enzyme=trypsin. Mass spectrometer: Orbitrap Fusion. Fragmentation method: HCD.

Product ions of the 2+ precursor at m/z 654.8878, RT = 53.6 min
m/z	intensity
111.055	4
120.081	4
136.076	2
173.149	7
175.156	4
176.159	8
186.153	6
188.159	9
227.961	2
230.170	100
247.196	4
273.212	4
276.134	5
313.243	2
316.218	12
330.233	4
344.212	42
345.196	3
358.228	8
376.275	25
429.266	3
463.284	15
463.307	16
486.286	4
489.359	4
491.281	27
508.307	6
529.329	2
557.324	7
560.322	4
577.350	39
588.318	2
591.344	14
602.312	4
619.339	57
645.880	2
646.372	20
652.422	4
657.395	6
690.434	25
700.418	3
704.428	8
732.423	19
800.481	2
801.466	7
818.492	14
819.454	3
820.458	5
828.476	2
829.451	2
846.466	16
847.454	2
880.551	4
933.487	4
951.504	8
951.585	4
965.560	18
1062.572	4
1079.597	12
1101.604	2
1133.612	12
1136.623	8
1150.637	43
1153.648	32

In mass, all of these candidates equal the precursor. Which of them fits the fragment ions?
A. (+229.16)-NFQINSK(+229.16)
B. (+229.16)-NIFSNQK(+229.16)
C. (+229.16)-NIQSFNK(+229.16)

Candidate A. Matching the b and y ions to the spectrum gives 11 for A, 4 for B and 5 for C.

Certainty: firm, 99%
Peaks accounted for: F immonium 120.08 | cleaved tag 230.17 | internal-FQ 276.13 | a1 316.22 | b1 344.21 | y1 376.28 | a2 463.28 | y2 463.31 | b2 491.28 | y3-NH3 560.32 | y3 577.35 | a3 591.34 | b3-NH3 602.31 | b3 619.34 | parent-H2O 2+ 645.88 | parent-NH3 2+ 646.37 | y4 690.43 | a4 704.43 | b4 732.42 | y5-H2O 800.48 | y5-NH3 801.47 | y5 818.49 | b5 846.47 | y6 965.56